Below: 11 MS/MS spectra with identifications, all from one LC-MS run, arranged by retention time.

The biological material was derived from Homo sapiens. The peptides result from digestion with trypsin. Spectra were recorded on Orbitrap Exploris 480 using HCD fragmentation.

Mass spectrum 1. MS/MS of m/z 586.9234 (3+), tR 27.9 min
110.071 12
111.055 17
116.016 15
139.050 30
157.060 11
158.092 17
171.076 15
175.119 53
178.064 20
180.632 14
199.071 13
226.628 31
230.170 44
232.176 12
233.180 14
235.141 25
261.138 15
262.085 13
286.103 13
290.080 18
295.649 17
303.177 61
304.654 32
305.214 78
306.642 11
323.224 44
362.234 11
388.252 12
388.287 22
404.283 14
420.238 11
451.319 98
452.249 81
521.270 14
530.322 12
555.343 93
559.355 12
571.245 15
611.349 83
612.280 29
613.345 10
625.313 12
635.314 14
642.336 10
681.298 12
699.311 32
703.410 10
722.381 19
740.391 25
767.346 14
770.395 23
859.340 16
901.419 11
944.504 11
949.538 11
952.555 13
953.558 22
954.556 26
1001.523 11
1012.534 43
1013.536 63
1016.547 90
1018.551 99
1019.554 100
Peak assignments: 451.32 (y1), 611.35 (y2), 452.25 (b1), 305.21 (tag ion), 699.31 (b3), 612.28 (b2), 740.39 (y3), 722.38 (y3-18), 859.34 (b4), 635.31 (b3-64), 681.30 (b3-18)
Suggested sequence: [TMTpro]-M[Oxidation]C[Carbamidomethyl]SC[Carbamidomethyl]C[Carbamidomethyl]EC[Carbamidomethyl]K[TMTpro]
Confidence: 99%
Other possibilities: none in contention
Calculated mass: 1757.7524 Da
Intensity explained: 26%
Stretches of unproven order: none

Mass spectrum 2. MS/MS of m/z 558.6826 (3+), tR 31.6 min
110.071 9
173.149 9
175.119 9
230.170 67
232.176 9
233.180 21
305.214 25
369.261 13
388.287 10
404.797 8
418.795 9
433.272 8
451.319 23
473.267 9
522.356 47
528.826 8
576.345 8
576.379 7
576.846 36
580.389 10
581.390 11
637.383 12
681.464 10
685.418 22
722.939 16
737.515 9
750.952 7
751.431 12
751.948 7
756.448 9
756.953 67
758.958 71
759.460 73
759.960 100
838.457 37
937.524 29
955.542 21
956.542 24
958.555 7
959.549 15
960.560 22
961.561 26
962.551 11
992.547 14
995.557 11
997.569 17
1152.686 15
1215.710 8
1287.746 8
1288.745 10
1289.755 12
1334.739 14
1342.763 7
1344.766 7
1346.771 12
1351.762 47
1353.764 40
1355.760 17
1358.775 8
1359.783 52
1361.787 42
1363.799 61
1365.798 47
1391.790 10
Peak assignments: 522.36 (y2), 838.46 (y5), 576.85 (b5^2), 937.52 (y6), 305.21 (tag ion), 451.32 (y1), 1152.69 (b5), 369.26 (b1^2), 751.43 (y4), 637.38 (y3), 418.80 (b2^2), 737.52 (b1)
Suggested sequence: [TMTpro]-K[TMTpro]VSNDAK[TMTpro]
Confidence: 99%
Other possibilities: none in contention
Calculated mass: 1673.0294 Da
Intensity explained: 19%
Stretches of unproven order: none

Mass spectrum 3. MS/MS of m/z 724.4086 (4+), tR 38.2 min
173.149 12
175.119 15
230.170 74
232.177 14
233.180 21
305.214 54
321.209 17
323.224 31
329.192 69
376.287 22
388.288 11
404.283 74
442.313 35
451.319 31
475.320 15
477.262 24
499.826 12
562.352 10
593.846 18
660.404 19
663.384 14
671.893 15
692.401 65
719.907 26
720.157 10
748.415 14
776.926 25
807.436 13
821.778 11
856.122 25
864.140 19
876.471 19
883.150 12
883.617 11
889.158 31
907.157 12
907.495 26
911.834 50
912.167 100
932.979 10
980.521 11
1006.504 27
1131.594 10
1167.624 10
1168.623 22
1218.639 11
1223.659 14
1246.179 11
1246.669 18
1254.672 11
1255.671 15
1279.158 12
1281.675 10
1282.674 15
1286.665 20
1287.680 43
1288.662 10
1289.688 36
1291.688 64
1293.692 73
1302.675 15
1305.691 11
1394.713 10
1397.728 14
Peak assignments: 404.28 (b1), 305.21 (tag ion), 442.31 (y2^2), 451.32 (y1), 1006.50 (b13^2), 719.91 (precursor-18^4), 776.93 (b9^2), 376.29 (a1), 876.47 (b6), 671.89 (y6^2), 475.32 (b2), 748.42 (b5), 663.38 (y6-17^2), 807.44 (y13^3), 499.83 (y3^2), 883.62 (y2), 1246.18 (y14^2), 562.35 (b3), 720.16 (precursor-17^4)
Suggested sequence: [TMTpro]-VASGEQK[TMTpro]EDQSEDK[TMTpro]K[TMTpro]
Confidence: 99%
Other possibilities: none in contention
Calculated mass: 2893.6139 Da
Intensity explained: 28%
Stretches of unproven order: G4-E5, K7-D9, Q10-E12

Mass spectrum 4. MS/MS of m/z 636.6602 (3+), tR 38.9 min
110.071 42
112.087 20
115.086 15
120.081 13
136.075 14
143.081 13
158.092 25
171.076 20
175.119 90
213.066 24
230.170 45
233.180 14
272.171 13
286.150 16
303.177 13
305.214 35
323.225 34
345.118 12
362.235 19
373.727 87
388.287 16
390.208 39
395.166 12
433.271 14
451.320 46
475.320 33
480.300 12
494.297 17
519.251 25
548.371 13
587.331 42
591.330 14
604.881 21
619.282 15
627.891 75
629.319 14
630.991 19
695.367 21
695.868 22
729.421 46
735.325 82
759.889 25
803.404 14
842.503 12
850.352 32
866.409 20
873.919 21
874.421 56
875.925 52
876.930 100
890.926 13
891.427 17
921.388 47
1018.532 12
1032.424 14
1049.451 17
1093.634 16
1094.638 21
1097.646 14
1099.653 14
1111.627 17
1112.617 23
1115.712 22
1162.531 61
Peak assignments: 175.12 (y1), 373.73 (b4^2), 735.33 (y6), 1162.53 (y10), 921.39 (y8), 729.42 (b4-17), 587.33 (b8^2), 390.21 (y3), 305.21 (tag ion), 850.35 (y7), 519.25 (y4), 759.89 (b11^2), 158.09 (y1-17), 695.87 (b10^2 13C), 695.37 (b10^2), 112.09 (immonium R-17), 630.99 (precursor-17^3), 494.30 (b6^2), 1049.45 (y9), 286.15 (y2-17), 803.40 (b12^2), 1032.42 (y9-17), 303.18 (y2), 842.50 (b5-17)
Suggested sequence: [TMTpro]-RLGDLQADSEESQR
Confidence: 99%
Other possibilities: none in contention
Calculated mass: 1906.9669 Da
Intensity explained: 45%
Stretches of unproven order: R1-D4, S9-E10

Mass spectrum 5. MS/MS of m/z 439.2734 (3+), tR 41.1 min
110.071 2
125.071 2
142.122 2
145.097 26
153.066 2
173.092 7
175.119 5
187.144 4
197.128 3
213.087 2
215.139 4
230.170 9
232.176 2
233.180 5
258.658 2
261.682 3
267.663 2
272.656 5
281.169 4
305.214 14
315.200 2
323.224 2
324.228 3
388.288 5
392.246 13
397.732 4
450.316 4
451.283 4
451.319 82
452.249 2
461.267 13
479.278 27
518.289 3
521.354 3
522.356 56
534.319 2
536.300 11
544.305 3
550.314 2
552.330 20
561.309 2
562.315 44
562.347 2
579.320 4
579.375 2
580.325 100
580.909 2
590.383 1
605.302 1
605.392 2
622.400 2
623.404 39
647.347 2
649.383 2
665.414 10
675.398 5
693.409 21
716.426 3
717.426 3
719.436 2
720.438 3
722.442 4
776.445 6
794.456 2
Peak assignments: 580.33 (b3), 451.32 (y1), 522.36 (y2), 562.32 (b3-18), 623.40 (y3), 479.28 (b2), 145.10 (TA-28 internal), 693.41 (b4), 552.33 (a3), 305.21 (tag ion), 392.25 (b1), 461.27 (b2-18), 665.41 (a4), 173.09 (TA internal), 776.45 (b5-18), 675.40 (b4-18), 451.28 (a2), 187.14 (TI-28 internal), 215.14 (TI internal), 261.68 (y2^2), 197.13 (TI-18 internal), 605.39 (y3-18), 794.46 (b5)
Suggested sequence: [TMTpro]-SSTITAK[TMTpro]
Confidence: 99%
Other possibilities: none in contention
Calculated mass: 1314.8004 Da
Intensity explained: 81%
Stretches of unproven order: none

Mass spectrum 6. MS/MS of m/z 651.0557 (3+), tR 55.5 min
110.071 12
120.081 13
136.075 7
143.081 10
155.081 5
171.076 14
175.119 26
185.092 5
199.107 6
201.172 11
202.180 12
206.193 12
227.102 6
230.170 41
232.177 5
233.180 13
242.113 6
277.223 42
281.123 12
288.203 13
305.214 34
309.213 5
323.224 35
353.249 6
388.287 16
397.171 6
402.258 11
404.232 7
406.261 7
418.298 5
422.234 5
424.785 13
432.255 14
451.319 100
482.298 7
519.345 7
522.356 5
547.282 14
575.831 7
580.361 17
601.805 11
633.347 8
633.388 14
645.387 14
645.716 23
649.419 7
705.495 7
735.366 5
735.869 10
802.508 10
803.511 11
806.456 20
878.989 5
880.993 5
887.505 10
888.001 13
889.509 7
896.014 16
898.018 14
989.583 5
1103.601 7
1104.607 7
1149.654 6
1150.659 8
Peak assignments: 305.21 (tag ion), 175.12 (y1), 645.72 (precursor-17^3 13C), 645.39 (precursor-17^3), 424.79 (y4^2), 802.51 (b4), 1150.66 (y7 13C), 1104.61 (b7 13C), 482.30 (y5^2), 1103.60 (b7), 1149.65 (y7), 422.23 (y8^3), 418.30 (b1)
Suggested sequence: [TMTpro]-LLRDADDLQK[TMTpro]R
Confidence: 90%
Other possibilities: none in contention
Calculated mass: 1950.1508 Da
Intensity explained: 20%
Stretches of unproven order: L2-R3, A5-D6, L8-K10

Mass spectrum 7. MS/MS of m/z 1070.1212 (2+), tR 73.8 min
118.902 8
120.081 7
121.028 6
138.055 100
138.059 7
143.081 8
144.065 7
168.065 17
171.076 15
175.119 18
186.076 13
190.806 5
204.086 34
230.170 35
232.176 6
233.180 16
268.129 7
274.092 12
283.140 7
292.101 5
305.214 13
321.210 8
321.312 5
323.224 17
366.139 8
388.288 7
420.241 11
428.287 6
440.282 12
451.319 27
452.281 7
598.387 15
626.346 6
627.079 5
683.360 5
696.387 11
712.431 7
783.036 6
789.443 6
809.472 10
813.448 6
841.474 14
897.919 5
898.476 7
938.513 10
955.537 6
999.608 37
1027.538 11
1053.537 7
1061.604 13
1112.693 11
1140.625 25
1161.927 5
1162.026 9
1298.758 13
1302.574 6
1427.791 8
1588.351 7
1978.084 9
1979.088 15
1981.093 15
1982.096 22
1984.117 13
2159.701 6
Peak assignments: 999.61 (b3), 451.32 (y1), 1140.63 (y7), 598.39 (y2), 841.47 (y4), 305.21 (tag ion), 1061.60 (precursor-17^2), 1298.76 (b6), 1112.69 (b4), 1027.54 (y6), 1427.79 (b7), 452.28 (b1), 712.43 (y3), 120.08 (immonium F)
Suggested sequence: [TMTpro]-FK[TMTpro]DLGEENFK[TMTpro]
Confidence: 90%
Other possibilities: none in contention
Calculated mass: 2138.2193 Da
Intensity explained: 26%
Stretches of unproven order: K2-D3, G5-E6

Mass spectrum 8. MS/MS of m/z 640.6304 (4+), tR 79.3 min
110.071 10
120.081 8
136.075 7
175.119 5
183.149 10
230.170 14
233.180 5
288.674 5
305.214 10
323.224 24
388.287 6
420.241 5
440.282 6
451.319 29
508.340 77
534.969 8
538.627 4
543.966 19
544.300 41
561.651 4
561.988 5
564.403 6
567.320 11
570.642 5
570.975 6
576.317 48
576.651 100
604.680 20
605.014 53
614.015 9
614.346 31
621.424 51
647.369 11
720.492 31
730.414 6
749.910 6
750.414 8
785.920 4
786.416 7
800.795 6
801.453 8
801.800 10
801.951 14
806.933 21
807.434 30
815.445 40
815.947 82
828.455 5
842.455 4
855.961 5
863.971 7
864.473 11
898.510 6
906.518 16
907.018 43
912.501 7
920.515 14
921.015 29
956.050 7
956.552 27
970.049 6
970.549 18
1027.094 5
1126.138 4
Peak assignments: 508.34 (y2), 621.42 (y3), 576.32 (b12^3), 815.45 (b11^2), 720.49 (y4), 807.43 (b11-17^2 13C), 921.02 (b13^2 13C), 451.32 (y1), 806.93 (b11-17^2), 543.97 (b11^3), 920.52 (b13^2), 864.47 (b12^2 13C), 305.21 (tag ion), 614.02 (b13^3), 750.41 (b10-17^2 13C), 863.97 (b12^2), 749.91 (b10-17^2), 970.05 (b14^2), 288.67 (b2^2), 420.24 (b1)
Suggested sequence: [TMTpro]-DRIEEIRLEGNPIVLGK[TMTpro]
Confidence: 99%
Other possibilities: none in contention
Calculated mass: 2558.5041 Da
Intensity explained: 40%
Stretches of unproven order: I3-N11

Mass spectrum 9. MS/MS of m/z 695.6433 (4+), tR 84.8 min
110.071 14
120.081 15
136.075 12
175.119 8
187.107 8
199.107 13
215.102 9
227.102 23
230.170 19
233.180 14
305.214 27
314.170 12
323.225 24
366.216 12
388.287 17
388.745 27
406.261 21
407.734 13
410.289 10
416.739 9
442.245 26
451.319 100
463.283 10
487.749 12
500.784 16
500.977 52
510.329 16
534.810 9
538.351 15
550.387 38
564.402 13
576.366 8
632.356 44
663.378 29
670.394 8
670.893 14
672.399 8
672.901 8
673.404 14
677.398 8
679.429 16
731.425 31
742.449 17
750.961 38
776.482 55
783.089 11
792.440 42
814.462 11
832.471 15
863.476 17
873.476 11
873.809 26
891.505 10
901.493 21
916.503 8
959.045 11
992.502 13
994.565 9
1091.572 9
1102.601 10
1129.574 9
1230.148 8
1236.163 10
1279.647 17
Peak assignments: 451.32 (y1), 500.98 (y10^3), 792.44 (b5), 750.96 (y10^2), 663.38 (y15^3), 305.21 (tag ion), 863.48 (b6), 742.45 (y10-17^2), 1279.65 (b10), 510.33 (y6^2), 120.08 (immonium F), 959.05 (y14^2), 1102.60 (y17^2), 410.29 (y4^2), 463.28 (b2), 994.57 (y15^2), 576.37 (b3)
Suggested sequence: [TMTpro]-GTITDAPGFDPLRDAEVLRK[TMTpro]
Confidence: 90%
Other possibilities: none in contention
Calculated mass: 2778.5525 Da
Intensity explained: 36%
Stretches of unproven order: G1-T2, T4-D5, P7-D10, P11-D14, A15-E16, V17-R19

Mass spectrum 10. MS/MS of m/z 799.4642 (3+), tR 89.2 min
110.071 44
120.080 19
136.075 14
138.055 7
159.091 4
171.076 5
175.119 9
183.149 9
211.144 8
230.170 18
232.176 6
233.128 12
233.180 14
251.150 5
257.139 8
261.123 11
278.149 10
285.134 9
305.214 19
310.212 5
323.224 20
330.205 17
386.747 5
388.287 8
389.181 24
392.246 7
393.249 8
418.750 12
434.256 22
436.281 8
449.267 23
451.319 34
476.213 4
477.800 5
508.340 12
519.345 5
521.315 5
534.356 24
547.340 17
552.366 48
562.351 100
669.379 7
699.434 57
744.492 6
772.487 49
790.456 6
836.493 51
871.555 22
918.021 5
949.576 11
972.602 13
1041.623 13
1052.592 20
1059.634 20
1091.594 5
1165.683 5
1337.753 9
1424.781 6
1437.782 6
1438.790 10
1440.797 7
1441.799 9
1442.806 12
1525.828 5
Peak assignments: 562.35 (b3), 699.43 (y3), 836.49 (y4), 772.49 (b5), 552.37 (y2), 110.07 (immonium H), 451.32 (y1), 534.36 (a3), 389.18 (PYQ internal), 449.27 (b2), 871.56 (b6), 1059.63 (b8), 120.08 (immonium F), 305.21 (tag ion), 136.08 (immonium Y), 972.60 (b7), 1041.62 (b8-18), 233.13 (PY-28 internal), 418.75 (y4^2), 261.12 (PY internal), 949.58 (y5), 1337.75 (y8), 183.15 (IP-28 internal), 285.13 (HF internal), 211.14 (IP internal), 257.14 (HF-28 internal), 392.25 (b1), 669.38 (y8^2), 1424.78 (y9), 744.49 (a5), 251.15 (IH internal), 310.21 (PIV internal), 918.02 (y13^2), 1525.83 (y10), 476.21 (SPYQ internal)
Suggested sequence: [TMTpro]-SGIPIVTSPYQIHFTK[TMTpro]
Confidence: 99%
Other possibilities: none in contention
Calculated mass: 2395.3761 Da
Intensity explained: 71%
Stretches of unproven order: P4-I5, P9-Q11

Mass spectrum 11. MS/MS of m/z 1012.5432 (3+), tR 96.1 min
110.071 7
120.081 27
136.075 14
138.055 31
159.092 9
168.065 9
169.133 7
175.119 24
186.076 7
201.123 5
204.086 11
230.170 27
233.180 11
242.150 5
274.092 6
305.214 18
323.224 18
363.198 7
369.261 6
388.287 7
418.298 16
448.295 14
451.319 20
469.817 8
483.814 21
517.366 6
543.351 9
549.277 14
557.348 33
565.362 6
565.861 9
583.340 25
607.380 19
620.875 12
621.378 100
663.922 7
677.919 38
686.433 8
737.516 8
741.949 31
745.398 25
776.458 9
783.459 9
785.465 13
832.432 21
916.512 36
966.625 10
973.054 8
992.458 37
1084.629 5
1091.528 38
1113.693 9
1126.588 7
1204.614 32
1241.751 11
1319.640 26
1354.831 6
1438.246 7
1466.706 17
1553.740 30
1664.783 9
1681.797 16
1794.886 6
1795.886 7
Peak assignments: 621.38 (b6^2), 1091.53 (y9), 677.92 (b7^2), 992.46 (y8), 916.51 (b11^2), 557.35 (b5^2), 1204.61 (y10), 741.95 (b8^2), 1553.74 (y13), 120.08 (immonium F), 1319.64 (y11), 745.40 (y6), 175.12 (y1), 832.43 (y7), 483.81 (b4^2), 305.21 (tag ion), 1466.71 (y12), 1681.80 (y14), 448.30 (b3^2), 549.28 (y4), 785.47 (b9^2), 1241.75 (b6), 966.63 (b4), 1664.78 (y14-17), 1113.69 (b5), 159.09 (immonium W), 776.46 (b9-18^2), 737.52 (b1), 973.05 (b12^2), 1795.89 (y15 13C), 363.20 (y3), 1354.83 (b7), 369.26 (b1^2), 1794.89 (y15), 242.15 (QI internal)
Suggested sequence: [TMTpro]-K[TMTpro]SAAFQIQSFDIVC[Carbamidomethyl]SPVWTSR
Confidence: 99%
Other possibilities: none in contention
Calculated mass: 3034.6196 Da
Intensity explained: 68%
Stretches of unproven order: S2-A3, P16-V17, T19-S20